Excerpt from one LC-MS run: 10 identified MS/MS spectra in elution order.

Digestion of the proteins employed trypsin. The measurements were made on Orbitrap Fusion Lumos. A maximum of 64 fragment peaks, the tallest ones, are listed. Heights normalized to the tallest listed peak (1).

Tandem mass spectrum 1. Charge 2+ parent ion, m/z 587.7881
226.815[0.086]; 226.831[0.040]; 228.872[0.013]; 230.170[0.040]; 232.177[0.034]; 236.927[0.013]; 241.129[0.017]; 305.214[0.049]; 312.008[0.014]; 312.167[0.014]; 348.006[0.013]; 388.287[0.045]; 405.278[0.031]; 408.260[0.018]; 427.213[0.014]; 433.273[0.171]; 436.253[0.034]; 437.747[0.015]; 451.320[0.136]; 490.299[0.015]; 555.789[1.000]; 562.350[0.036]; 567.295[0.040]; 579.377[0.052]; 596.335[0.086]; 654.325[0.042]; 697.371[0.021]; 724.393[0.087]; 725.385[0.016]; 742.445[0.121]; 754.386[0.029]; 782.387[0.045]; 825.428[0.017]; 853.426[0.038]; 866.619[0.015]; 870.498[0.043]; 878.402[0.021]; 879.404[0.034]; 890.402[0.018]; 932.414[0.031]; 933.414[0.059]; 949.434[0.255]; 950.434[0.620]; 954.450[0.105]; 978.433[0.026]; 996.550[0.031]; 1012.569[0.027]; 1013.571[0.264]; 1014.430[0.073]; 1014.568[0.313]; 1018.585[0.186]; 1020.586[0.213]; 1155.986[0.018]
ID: [+304.2071]-MMSQAM[+15.9949]R (90%)
Monoisotopic mass: 1173.5629 Da
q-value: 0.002
Neutral mass: 1173.562 Da
Peak identities:
226.815[0.086] <n/a>; 226.831[0.040] <n/a>; 228.872[0.013] <n/a>; 230.170[0.040] <n/a>; 232.177[0.034] <n/a>; 236.927[0.013] <n/a>; 241.129[0.017] <n/a>; 305.214[0.049] <tag ion>; 312.008[0.014] <n/a>; 312.167[0.014] <n/a>; 348.006[0.013] <n/a>; 388.287[0.045] <n/a>; 405.278[0.031] <n/a>; 408.260[0.018] <a1>; 427.213[0.014] <n/a>; 433.273[0.171] <n/a>; 436.253[0.034] <b1>; 437.747[0.015] <n/a>; 451.320[0.136] <n/a>; 490.299[0.015] <n/a>; 555.789[1.000] <precursor-CH4SO²⁺>; 562.350[0.036] <n/a>; 567.295[0.040] <b2>; 579.377[0.052] <n/a>; 596.335[0.086] <n/a>; 654.325[0.042] <b3>; 697.371[0.021] <n/a>; 724.393[0.087] <n/a>; 725.385[0.016] <n/a>; 742.445[0.121] <n/a>; 754.386[0.029] <a4>; 782.387[0.045] <b4>; 825.428[0.017] <a5>; 853.426[0.038] <b5>; 866.619[0.015] <n/a>; 870.498[0.043] <n/a>; 878.402[0.021] <n/a>; 879.404[0.034] <n/a>; 890.402[0.018] <n/a>; 932.414[0.031] <n/a>; 933.414[0.059] <n/a>; 949.434[0.255] <n/a>; 950.434[0.620] <n/a>; 954.450[0.105] <n/a>; 978.433[0.026] <n/a>; 996.550[0.031] <n/a>; 1012.569[0.027] <n/a>; 1013.571[0.264] <n/a>; 1014.430[0.073] <n/a>; 1014.568[0.313] <n/a>; 1018.585[0.186] <n/a>; 1020.586[0.213] <n/a>; 1155.986[0.018] <n/a>

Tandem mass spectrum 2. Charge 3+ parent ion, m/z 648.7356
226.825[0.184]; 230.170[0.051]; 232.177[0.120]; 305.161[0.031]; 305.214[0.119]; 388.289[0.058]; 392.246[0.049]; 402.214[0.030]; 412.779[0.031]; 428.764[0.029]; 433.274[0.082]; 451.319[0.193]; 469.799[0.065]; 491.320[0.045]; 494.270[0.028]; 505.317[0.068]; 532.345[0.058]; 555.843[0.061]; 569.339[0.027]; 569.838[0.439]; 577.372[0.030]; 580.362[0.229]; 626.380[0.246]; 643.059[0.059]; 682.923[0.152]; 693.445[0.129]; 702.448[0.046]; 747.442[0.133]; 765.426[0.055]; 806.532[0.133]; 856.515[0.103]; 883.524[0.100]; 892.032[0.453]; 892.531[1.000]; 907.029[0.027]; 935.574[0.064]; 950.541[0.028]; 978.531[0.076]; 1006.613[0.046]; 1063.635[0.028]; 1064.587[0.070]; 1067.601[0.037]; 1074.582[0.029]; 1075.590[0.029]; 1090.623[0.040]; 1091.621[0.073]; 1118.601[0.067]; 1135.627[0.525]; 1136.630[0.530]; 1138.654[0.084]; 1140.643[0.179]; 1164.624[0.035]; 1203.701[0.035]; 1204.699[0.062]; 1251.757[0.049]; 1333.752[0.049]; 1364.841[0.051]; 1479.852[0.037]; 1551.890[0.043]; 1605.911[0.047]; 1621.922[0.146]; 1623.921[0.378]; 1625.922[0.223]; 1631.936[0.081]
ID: [+304.2071]-SK[+304.2071]NAELIEK[+304.2071] (99%)
Monoisotopic mass: 1943.1873 Da
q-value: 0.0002
Neutral mass: 1943.185 Da
Peak identities:
226.825[0.184] <n/a>; 230.170[0.051] <n/a>; 232.177[0.120] <n/a>; 305.161[0.031] <n/a>; 305.214[0.119] <tag ion>; 388.289[0.058] <n/a>; 392.246[0.049] <b1>; 402.214[0.030] <n/a>; 412.779[0.031] <b2²⁺>; 428.764[0.029] <n/a>; 433.274[0.082] <n/a>; 451.319[0.193] <y1>; 469.799[0.065] <b3²⁺>; 491.320[0.045] <n/a>; 494.270[0.028] <n/a>; 505.317[0.068] <b4²⁺>; 532.345[0.058] <n/a>; 555.843[0.061] <n/a>; 569.339[0.027] <n/a>; 569.838[0.439] <b5²⁺>; 577.372[0.030] <n/a>; 580.362[0.229] <y2>; 626.380[0.246] <b6²⁺>; 643.059[0.059] <precursor-NH3³⁺>; 682.923[0.152] <b7²⁺>; 693.445[0.129] <y3>; 702.448[0.046] <n/a>; 747.442[0.133] <b8²⁺>; 765.426[0.055] <n/a>; 806.532[0.133] <y4>; 856.515[0.103] <n/a>; 883.524[0.100] <n/a>; 892.032[0.453] <n/a>; 892.531[1.000] <n/a>; 907.029[0.027] <n/a>; 935.574[0.064] <y5>; 950.541[0.028] <n/a>; 978.531[0.076] <n/a>; 1006.613[0.046] <y6>; 1063.635[0.028] <n/a>; 1064.587[0.070] <n/a>; 1067.601[0.037] <n/a>; 1074.582[0.029] <n/a>; 1075.590[0.029] <n/a>; 1090.623[0.040] <n/a>; 1091.621[0.073] <n/a>; 1118.601[0.067] <n/a>; 1135.627[0.525] <n/a>; 1136.630[0.530] <n/a>; 1138.654[0.084] <n/a>; 1140.643[0.179] <n/a>; 1164.624[0.035] <n/a>; 1203.701[0.035] <n/a>; 1204.699[0.062] <n/a>; 1251.757[0.049] <b6>; 1333.752[0.049] <n/a>; 1364.841[0.051] <b7>; 1479.852[0.037] <n/a>; 1551.890[0.043] <n/a>; 1605.911[0.047] <n/a>; 1621.922[0.146] <n/a>; 1623.921[0.378] <n/a>; 1625.922[0.223] <n/a>; 1631.936[0.081] <n/a>

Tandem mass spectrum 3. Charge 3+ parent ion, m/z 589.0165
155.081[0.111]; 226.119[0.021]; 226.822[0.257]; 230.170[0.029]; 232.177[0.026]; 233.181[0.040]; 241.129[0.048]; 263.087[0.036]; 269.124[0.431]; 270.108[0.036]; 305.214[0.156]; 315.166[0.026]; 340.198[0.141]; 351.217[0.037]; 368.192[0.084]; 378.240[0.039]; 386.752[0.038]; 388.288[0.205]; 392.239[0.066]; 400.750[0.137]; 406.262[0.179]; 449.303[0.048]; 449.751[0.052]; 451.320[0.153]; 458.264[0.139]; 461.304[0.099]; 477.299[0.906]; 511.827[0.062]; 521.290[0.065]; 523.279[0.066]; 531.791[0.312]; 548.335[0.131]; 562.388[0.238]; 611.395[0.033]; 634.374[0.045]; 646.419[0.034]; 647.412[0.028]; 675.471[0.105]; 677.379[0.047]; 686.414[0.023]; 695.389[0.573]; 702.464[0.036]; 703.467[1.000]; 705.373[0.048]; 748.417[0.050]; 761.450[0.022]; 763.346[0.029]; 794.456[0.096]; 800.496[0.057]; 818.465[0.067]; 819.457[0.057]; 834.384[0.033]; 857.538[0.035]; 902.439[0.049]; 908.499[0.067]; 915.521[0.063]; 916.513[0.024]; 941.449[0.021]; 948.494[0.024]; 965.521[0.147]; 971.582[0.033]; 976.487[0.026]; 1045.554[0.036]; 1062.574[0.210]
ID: [+304.2071]-TAIIPGNVK[+304.2071]DE (99%)
Monoisotopic mass: 1764.0278 Da
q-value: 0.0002
Neutral mass: 1764.028 Da
Peak identities:
155.081[0.111] <int PG>; 226.119[0.021] <n/a>; 226.822[0.257] <n/a>; 230.170[0.029] <n/a>; 232.177[0.026] <n/a>; 233.181[0.040] <n/a>; 241.129[0.048] <n/a>; 263.087[0.036] <y2>; 269.124[0.431] <int PGN>; 270.108[0.036] <n/a>; 305.214[0.156] <tag ion>; 315.166[0.026] <n/a>; 340.198[0.141] <n/a>; 351.217[0.037] <n/a>; 368.192[0.084] <int PGNV>; 378.240[0.039] <n/a>; 386.752[0.038] <n/a>; 388.288[0.205] <n/a>; 392.239[0.066] <n/a>; 400.750[0.137] <n/a>; 406.262[0.179] <b1>; 449.303[0.048] <a2>; 449.751[0.052] <n/a>; 451.320[0.153] <n/a>; 458.264[0.139] <n/a>; 461.304[0.099] <n/a>; 477.299[0.906] <b2>; 511.827[0.062] <n/a>; 521.290[0.065] <n/a>; 523.279[0.066] <y7-NH3²⁺>; 531.791[0.312] <y7²⁺>; 548.335[0.131] <int K[+304.2071]D>; 562.388[0.238] <a3>; 611.395[0.033] <n/a>; 634.374[0.045] <n/a>; 646.419[0.034] <int NVK[+304.2071]>; 647.412[0.028] <n/a>; 675.471[0.105] <a4>; 677.379[0.047] <y3-H2O>; 686.414[0.023] <n/a>; 695.389[0.573] <y3>; 702.464[0.036] <n/a>; 703.467[1.000] <b4>; 705.373[0.048] <n/a>; 748.417[0.050] <n/a>; 761.450[0.022] <int NVK[+304.2071]D>; 763.346[0.029] <n/a>; 794.456[0.096] <y4>; 800.496[0.057] <b10-H2O²⁺>; 818.465[0.067] <n/a>; 819.457[0.057] <n/a>; 834.384[0.033] <n/a>; 857.538[0.035] <b6>; 902.439[0.049] <n/a>; 908.499[0.067] <y5>; 915.521[0.063] <int PGNVK[+304.2071]D>; 916.513[0.024] <n/a>; 941.449[0.021] <n/a>; 948.494[0.024] <y6-NH3>; 965.521[0.147] <y6>; 971.582[0.033] <b7>; 976.487[0.026] <n/a>; 1045.554[0.036] <y7-NH3>; 1062.574[0.210] <y7>

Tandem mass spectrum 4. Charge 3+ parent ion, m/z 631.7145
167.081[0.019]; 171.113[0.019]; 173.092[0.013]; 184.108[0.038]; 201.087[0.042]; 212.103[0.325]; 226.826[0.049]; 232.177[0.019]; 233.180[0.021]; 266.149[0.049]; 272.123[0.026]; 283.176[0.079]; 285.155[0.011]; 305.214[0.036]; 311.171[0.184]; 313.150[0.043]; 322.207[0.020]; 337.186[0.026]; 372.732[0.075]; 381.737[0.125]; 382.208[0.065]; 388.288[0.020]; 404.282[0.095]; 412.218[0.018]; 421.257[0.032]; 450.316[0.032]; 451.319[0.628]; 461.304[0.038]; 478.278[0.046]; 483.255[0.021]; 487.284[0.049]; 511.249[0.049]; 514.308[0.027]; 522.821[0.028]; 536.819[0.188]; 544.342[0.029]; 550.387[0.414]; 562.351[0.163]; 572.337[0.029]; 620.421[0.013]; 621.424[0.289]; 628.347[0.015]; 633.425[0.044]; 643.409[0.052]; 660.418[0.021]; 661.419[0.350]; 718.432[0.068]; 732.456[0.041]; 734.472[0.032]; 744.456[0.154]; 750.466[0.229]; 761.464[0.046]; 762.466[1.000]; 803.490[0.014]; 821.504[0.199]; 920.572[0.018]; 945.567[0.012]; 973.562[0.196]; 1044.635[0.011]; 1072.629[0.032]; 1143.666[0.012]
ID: [+304.2071]-VGTVTPNVAEAVK[+304.2071] (99%)
Monoisotopic mass: 1892.1228 Da
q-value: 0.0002
Neutral mass: 1892.122 Da
Peak identities:
167.081[0.019] <n/a>; 171.113[0.019] <int VA>; 173.092[0.013] <int AE-CO>; 184.108[0.038] <int PN-CO>; 201.087[0.042] <int AE>; 212.103[0.325] <int PN>; 226.826[0.049] <n/a>; 232.177[0.019] <n/a>; 233.180[0.021] <n/a>; 266.149[0.049] <n/a>; 272.123[0.026] <int AEA>; 283.176[0.079] <n/a>; 285.155[0.011] <int NVA>; 305.214[0.036] <tag ion>; 311.171[0.184] <int PNV>; 313.150[0.043] <int TPN>; 322.207[0.020] <n/a>; 337.186[0.026] <n/a>; 372.732[0.075] <n/a>; 381.737[0.125] <n/a>; 382.208[0.065] <int PNVA>; 388.288[0.020] <n/a>; 404.282[0.095] <b1>; 412.218[0.018] <int VTPN>; 421.257[0.032] <n/a>; 450.316[0.032] <n/a>; 451.319[0.628] <y1>; 461.304[0.038] <b2>; 478.278[0.046] <y11³⁺>; 483.255[0.021] <n/a>; 487.284[0.049] <n/a>; 511.249[0.049] <int PNVAE>; 514.308[0.027] <n/a>; 522.821[0.028] <n/a>; 536.819[0.188] <n/a>; 544.342[0.029] <b3-H2O>; 550.387[0.414] <y2>; 562.351[0.163] <b3>; 572.337[0.029] <n/a>; 620.421[0.013] <n/a>; 621.424[0.289] <y3>; 628.347[0.015] <n/a>; 633.425[0.044] <a4>; 643.409[0.052] <b4-H2O>; 660.418[0.021] <n/a>; 661.419[0.350] <b4>; 718.432[0.068] <n/a>; 732.456[0.041] <y4-H2O>; 734.472[0.032] <a5>; 744.456[0.154] <b5-H2O>; 750.466[0.229] <y4>; 761.464[0.046] <n/a>; 762.466[1.000] <b5>; 803.490[0.014] <y5-H2O>; 821.504[0.199] <y5>; 920.572[0.018] <y6>; 945.567[0.012] <a7>; 973.562[0.196] <b7>; 1044.635[0.011] <a8>; 1072.629[0.032] <b8>; 1143.666[0.012] <b9>

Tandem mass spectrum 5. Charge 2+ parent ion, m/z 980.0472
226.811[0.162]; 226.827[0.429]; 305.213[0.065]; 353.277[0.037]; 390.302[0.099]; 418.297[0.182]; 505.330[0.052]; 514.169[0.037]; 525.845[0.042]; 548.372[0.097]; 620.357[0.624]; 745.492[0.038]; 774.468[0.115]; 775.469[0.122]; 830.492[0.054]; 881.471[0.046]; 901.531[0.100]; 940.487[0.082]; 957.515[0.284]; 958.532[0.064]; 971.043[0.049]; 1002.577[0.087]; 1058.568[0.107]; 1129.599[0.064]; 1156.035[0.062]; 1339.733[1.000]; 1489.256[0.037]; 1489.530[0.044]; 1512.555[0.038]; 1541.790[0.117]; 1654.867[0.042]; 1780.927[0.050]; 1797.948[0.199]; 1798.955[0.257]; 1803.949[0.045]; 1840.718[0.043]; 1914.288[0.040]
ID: [+304.2071]-LSDPLATPPLASGPYR (90%)
Monoisotopic mass: 1958.0798 Da
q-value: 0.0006
Neutral mass: 1958.080 Da
Peak identities:
226.811[0.162] <n/a>; 226.827[0.429] <n/a>; 305.213[0.065] <tag ion>; 353.277[0.037] <n/a>; 390.302[0.099] <a1>; 418.297[0.182] <b1>; 505.330[0.052] <b2>; 514.169[0.037] <n/a>; 525.845[0.042] <n/a>; 548.372[0.097] <n/a>; 620.357[0.624] <b3>; 745.492[0.038] <n/a>; 774.468[0.115] <n/a>; 775.469[0.122] <n/a>; 830.492[0.054] <b5>; 881.471[0.046] <n/a>; 901.531[0.100] <b6>; 940.487[0.082] <y9-NH3>; 957.515[0.284] <y9>; 958.532[0.064] <n/a>; 971.043[0.049] <precursor-H2O²⁺>; 1002.577[0.087] <b7>; 1058.568[0.107] <y10>; 1129.599[0.064] <y11>; 1156.035[0.062] <n/a>; 1339.733[1.000] <y13>; 1489.256[0.037] <n/a>; 1489.530[0.044] <n/a>; 1512.555[0.038] <n/a>; 1541.790[0.117] <y15>; 1654.867[0.042] <n/a>; 1780.927[0.050] <n/a>; 1797.948[0.199] <n/a>; 1798.955[0.257] <n/a>; 1803.949[0.045] <n/a>; 1840.718[0.043] <n/a>; 1914.288[0.040] <n/a>

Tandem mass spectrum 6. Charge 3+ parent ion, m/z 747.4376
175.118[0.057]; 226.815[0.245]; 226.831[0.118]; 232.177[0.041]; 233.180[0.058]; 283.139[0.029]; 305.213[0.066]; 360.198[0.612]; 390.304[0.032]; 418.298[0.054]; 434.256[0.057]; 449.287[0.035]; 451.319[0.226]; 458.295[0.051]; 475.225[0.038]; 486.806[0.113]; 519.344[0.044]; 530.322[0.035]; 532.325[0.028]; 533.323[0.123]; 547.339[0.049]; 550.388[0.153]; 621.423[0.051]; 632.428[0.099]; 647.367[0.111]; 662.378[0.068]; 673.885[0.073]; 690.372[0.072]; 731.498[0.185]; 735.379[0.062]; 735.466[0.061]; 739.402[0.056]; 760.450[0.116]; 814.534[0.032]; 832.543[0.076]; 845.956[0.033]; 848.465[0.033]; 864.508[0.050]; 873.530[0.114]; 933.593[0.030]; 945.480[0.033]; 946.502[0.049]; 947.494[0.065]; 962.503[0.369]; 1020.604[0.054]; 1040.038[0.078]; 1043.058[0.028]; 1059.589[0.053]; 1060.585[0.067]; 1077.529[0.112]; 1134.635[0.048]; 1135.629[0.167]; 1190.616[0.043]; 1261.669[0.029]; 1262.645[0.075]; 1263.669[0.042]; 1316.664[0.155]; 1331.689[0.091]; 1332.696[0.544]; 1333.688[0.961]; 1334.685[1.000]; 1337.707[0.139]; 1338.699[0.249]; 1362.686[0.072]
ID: [+304.2071]-TLLVTTGSEAVENAVK[+304.2071] (90%)
Monoisotopic mass: 2239.2921 Da
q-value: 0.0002
Neutral mass: 2239.291 Da
Peak identities:
175.118[0.057] <n/a>; 226.815[0.245] <n/a>; 226.831[0.118] <n/a>; 232.177[0.041] <n/a>; 233.180[0.058] <n/a>; 283.139[0.029] <n/a>; 305.213[0.066] <tag ion>; 360.198[0.612] <n/a>; 390.304[0.032] <n/a>; 418.298[0.054] <n/a>; 434.256[0.057] <n/a>; 449.287[0.035] <n/a>; 451.319[0.226] <y1>; 458.295[0.051] <n/a>; 475.225[0.038] <n/a>; 486.806[0.113] <n/a>; 519.344[0.044] <b2>; 530.322[0.035] <n/a>; 532.325[0.028] <n/a>; 533.323[0.123] <n/a>; 547.339[0.049] <n/a>; 550.388[0.153] <y2>; 621.423[0.051] <y3>; 632.428[0.099] <b3>; 647.367[0.111] <n/a>; 662.378[0.068] <n/a>; 673.885[0.073] <n/a>; 690.372[0.072] <n/a>; 731.498[0.185] <b4>; 735.379[0.062] <n/a>; 735.466[0.061] <y4>; 739.402[0.056] <n/a>; 760.450[0.116] <n/a>; 814.534[0.032] <b5-H2O>; 832.543[0.076] <b5>; 845.956[0.033] <n/a>; 848.465[0.033] <n/a>; 864.508[0.050] <y5>; 873.530[0.114] <n/a>; 933.593[0.030] <b6>; 945.480[0.033] <n/a>; 946.502[0.049] <n/a>; 947.494[0.065] <n/a>; 962.503[0.369] <n/a>; 1020.604[0.054] <n/a>; 1040.038[0.078] <n/a>; 1043.058[0.028] <n/a>; 1059.589[0.053] <n/a>; 1060.585[0.067] <n/a>; 1077.529[0.112] <n/a>; 1134.635[0.048] <n/a>; 1135.629[0.167] <n/a>; 1190.616[0.043] <n/a>; 1261.669[0.029] <n/a>; 1262.645[0.075] <n/a>; 1263.669[0.042] <n/a>; 1316.664[0.155] <n/a>; 1331.689[0.091] <n/a>; 1332.696[0.544] <n/a>; 1333.688[0.961] <n/a>; 1334.685[1.000] <n/a>; 1337.707[0.139] <n/a>; 1338.699[0.249] <n/a>; 1362.686[0.072] <n/a>
Apparently also in the isolation window: [+304.2071]-LDNILFDQGR/2 at m/z 747.92, with y1 175.12, y3 360.20, y4 475.23, b2 533.32, b3 647.37, y6 735.38, b4 760.45, y7 848.47, b5 873.53, y8 962.50, b6 1020.60, y9 1077.53, b7 1135.63

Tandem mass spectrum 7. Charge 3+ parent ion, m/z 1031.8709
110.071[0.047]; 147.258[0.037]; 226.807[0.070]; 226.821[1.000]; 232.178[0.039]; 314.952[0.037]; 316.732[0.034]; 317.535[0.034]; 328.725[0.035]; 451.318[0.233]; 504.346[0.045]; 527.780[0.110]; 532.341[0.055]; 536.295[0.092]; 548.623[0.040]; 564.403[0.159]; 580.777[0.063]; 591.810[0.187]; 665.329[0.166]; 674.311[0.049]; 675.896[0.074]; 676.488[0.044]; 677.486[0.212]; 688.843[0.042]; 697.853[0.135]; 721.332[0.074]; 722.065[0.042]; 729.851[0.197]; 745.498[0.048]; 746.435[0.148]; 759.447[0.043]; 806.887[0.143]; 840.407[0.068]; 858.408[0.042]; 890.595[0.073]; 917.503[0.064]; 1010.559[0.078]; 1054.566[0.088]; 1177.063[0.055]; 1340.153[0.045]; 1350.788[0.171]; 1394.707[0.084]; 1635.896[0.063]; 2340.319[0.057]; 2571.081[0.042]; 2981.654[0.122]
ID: [+304.2071]-NIVDGNHQM[+15.9949]EPGMPESFNVLLK[+304.2071] (99%)
Monoisotopic mass: 3092.5920 Da
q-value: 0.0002
Neutral mass: 3092.591 Da
Peak identities:
110.071[0.047] <imm. H>; 147.258[0.037] <n/a>; 226.807[0.070] <n/a>; 226.821[1.000] <n/a>; 232.178[0.039] <n/a>; 314.952[0.037] <n/a>; 316.732[0.034] <n/a>; 317.535[0.034] <n/a>; 328.725[0.035] <n/a>; 451.318[0.233] <y1>; 504.346[0.045] <a2>; 527.780[0.110] <b7²⁺>; 532.341[0.055] <b2>; 536.295[0.092] <n/a>; 548.623[0.040] <n/a>; 564.403[0.159] <y2>; 580.777[0.063] <n/a>; 591.810[0.187] <b8²⁺>; 665.329[0.166] <b9²⁺>; 674.311[0.049] <int PESFNV>; 675.896[0.074] <y9²⁺>; 676.488[0.044] <n/a>; 677.486[0.212] <y3>; 688.843[0.042] <n/a>; 697.853[0.135] <n/a>; 721.332[0.074] <b10-NH3²⁺>; 722.065[0.042] <n/a>; 729.851[0.197] <b10²⁺>; 745.498[0.048] <n/a>; 746.435[0.148] <b4>; 759.447[0.043] <n/a>; 806.887[0.143] <b12²⁺>; 840.407[0.068] <n/a>; 858.408[0.042] <n/a>; 890.595[0.073] <y5>; 917.503[0.064] <b6>; 1010.559[0.078] <n/a>; 1054.566[0.088] <b7>; 1177.063[0.055] <n/a>; 1340.153[0.045] <n/a>; 1350.788[0.171] <y9>; 1394.707[0.084] <n/a>; 1635.896[0.063] <y12>; 2340.319[0.057] <n/a>; 2571.081[0.042] <n/a>; 2981.654[0.122] <n/a>

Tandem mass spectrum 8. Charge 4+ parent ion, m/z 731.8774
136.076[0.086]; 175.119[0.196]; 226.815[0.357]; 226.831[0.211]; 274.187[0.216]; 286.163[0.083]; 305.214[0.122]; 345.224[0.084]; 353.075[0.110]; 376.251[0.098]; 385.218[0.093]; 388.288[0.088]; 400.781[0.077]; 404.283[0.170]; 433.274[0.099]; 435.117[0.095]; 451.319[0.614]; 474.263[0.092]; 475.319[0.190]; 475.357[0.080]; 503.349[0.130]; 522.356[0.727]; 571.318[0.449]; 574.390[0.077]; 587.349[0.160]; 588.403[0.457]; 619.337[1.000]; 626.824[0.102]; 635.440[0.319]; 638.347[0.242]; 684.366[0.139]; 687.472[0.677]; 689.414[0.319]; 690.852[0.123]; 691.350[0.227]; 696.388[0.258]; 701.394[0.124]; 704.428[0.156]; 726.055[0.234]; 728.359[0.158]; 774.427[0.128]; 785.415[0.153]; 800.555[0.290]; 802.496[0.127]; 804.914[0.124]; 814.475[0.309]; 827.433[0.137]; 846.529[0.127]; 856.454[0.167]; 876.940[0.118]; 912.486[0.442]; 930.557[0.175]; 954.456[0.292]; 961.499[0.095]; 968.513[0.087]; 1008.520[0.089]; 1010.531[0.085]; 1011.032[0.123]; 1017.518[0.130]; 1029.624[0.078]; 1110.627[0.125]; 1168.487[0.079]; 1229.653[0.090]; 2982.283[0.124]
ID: [+304.2071]-YLDMAQQYQHLGPLYEVPEGLR (90%)
Monoisotopic mass: 2923.4863 Da
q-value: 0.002
Neutral mass: 2923.480 Da
Peak identities:
136.076[0.086] <imm. Y>; 175.119[0.196] <y1>; 226.815[0.357] <n/a>; 226.831[0.211] <n/a>; 274.187[0.216] <n/a>; 286.163[0.083] <y5²⁺>; 305.214[0.122] <tag ion>; 345.224[0.084] <y3>; 353.075[0.110] <n/a>; 376.251[0.098] <n/a>; 385.218[0.093] <n/a>; 388.288[0.088] <n/a>; 400.781[0.077] <n/a>; 404.283[0.170] <n/a>; 433.274[0.099] <n/a>; 435.117[0.095] <n/a>; 451.319[0.614] <n/a>; 474.263[0.092] <y4>; 475.319[0.190] <n/a>; 475.357[0.080] <n/a>; 503.349[0.130] <n/a>; 522.356[0.727] <n/a>; 571.318[0.449] <y5>; 574.390[0.077] <n/a>; 587.349[0.160] <n/a>; 588.403[0.457] <n/a>; 619.337[1.000] <n/a>; 626.824[0.102] <n/a>; 635.440[0.319] <n/a>; 638.347[0.242] <n/a>; 684.366[0.139] <n/a>; 687.472[0.677] <n/a>; 689.414[0.319] <n/a>; 690.852[0.123] <n/a>; 691.350[0.227] <n/a>; 696.388[0.258] <b3>; 701.394[0.124] <n/a>; 704.428[0.156] <n/a>; 726.055[0.234] <n/a>; 728.359[0.158] <n/a>; 774.427[0.128] <n/a>; 785.415[0.153] <n/a>; 800.555[0.290] <n/a>; 802.496[0.127] <n/a>; 804.914[0.124] <n/a>; 814.475[0.309] <n/a>; 827.433[0.137] <b4>; 846.529[0.127] <n/a>; 856.454[0.167] <n/a>; 876.940[0.118] <b12²⁺>; 912.486[0.442] <n/a>; 930.557[0.175] <n/a>; 954.456[0.292] <n/a>; 961.499[0.095] <n/a>; 968.513[0.087] <n/a>; 1008.520[0.089] <b6-H2O>; 1010.531[0.085] <n/a>; 1011.032[0.123] <n/a>; 1017.518[0.130] <n/a>; 1029.624[0.078] <n/a>; 1110.627[0.125] <n/a>; 1168.487[0.079] <n/a>; 1229.653[0.090] <y11>; 2982.283[0.124] <n/a>
Apparently also in the isolation window: [+304.2071]-AVIVIM[+15.9949]GDDPK[+304.2071]EDLAVLAK[+304.2071]/4 at m/z 732.18, with y1 451.32, b2 475.32, y2 522.36, b3 588.40, y3 635.44, b4 687.47, b5 800.56

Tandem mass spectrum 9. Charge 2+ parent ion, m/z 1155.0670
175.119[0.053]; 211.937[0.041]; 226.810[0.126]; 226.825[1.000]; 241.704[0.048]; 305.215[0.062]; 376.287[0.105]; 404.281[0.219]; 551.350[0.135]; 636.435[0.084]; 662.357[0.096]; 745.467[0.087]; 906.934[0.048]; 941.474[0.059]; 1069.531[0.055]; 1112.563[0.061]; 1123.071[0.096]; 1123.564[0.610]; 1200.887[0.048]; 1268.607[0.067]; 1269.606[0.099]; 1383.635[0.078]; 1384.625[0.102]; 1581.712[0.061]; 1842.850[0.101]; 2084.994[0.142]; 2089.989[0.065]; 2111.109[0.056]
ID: [+304.2071]-VFIM[+15.9949]DDAEQFMPNYLR (90%)
Monoisotopic mass: 2308.1193 Da
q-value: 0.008
Neutral mass: 2308.119 Da
Peak identities:
175.119[0.053] <y1>; 211.937[0.041] <n/a>; 226.810[0.126] <n/a>; 226.825[1.000] <n/a>; 241.704[0.048] <n/a>; 305.215[0.062] <tag ion>; 376.287[0.105] <a1>; 404.281[0.219] <b1>; 551.350[0.135] <b2>; 636.435[0.084] <a3>; 662.357[0.096] <y5>; 745.467[0.087] <n/a>; 906.934[0.048] <n/a>; 941.474[0.059] <n/a>; 1069.531[0.055] <n/a>; 1112.563[0.061] <b7>; 1123.071[0.096] <precursor-CH4SO²⁺>; 1123.564[0.610] <n/a>; 1200.887[0.048] <n/a>; 1268.607[0.067] <y10>; 1269.606[0.099] <y10 13C>; 1383.635[0.078] <y11>; 1384.625[0.102] <n/a>; 1581.712[0.061] <n/a>; 1842.850[0.101] <n/a>; 2084.994[0.142] <n/a>; 2089.989[0.065] <n/a>; 2111.109[0.056] <n/a>

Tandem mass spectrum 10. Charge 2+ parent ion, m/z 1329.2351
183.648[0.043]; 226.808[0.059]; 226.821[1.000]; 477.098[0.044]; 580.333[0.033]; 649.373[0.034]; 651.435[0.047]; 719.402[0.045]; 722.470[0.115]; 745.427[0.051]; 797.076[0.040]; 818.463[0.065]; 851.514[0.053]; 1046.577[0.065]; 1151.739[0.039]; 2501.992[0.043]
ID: [+304.2071]-NTQAVLDGSLDQFIEASLK[+304.2071] (90%)
Monoisotopic mass: 2656.4569 Da
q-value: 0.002
Neutral mass: 2656.456 Da
Peak identities:
183.648[0.043] <n/a>; 226.808[0.059] <n/a>; 226.821[1.000] <n/a>; 477.098[0.044] <n/a>; 580.333[0.033] <n/a>; 649.373[0.034] <n/a>; 651.435[0.047] <y3>; 719.402[0.045] <b4>; 722.470[0.115] <y4>; 745.427[0.051] <n/a>; 797.076[0.040] <n/a>; 818.463[0.065] <b5>; 851.514[0.053] <y5>; 1046.577[0.065] <b7>; 1151.739[0.039] <n/a>; 2501.992[0.043] <n/a>